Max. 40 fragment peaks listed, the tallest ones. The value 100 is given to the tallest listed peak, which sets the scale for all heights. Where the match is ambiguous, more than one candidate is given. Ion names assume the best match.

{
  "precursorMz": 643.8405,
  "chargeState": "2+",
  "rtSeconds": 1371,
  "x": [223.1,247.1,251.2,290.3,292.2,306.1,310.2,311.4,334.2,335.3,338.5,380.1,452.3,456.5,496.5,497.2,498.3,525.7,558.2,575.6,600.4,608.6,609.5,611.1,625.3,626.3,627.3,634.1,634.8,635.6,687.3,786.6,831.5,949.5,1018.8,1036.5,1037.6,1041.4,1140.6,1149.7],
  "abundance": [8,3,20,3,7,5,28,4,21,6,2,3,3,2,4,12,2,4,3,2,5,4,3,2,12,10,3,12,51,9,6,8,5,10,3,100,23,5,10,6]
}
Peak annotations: 456.5 y4, 600.4 y6 +GS, 786.6 y8 +GE, 949.5 y9 +Y, 1036.5 y10 +S, 1149.7 y11 +I, 575.6 y11^2, 251.2 b2 +HI, 558.2 b5 +SYG, 687.3 b6 +E, 831.5 b8 +GS, 1041.4 b10 +PL, 1140.6 b11 +V, 223.1 a2, 310.2 a3, 634.8 prec-H2O^2, 1037.6 y10 isotope
Peptide: HISYGEGSPLVK
Confidence: very high
Molecular formula: C58H91N15O18 | Monoisotopic mass: 1285.6667 Da | Explained intensity: 68% | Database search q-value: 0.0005 | Measured neutral mass: 1285.666 Da | Stretches of unproven order: G7-S8, P9-L10

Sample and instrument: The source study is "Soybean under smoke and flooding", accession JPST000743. The sample: organism: Glycine max. Protease for the digest: trypsin. MS/MS acquired on LTQ Orbitrap. Fragment tolerance: 0.5 m/z.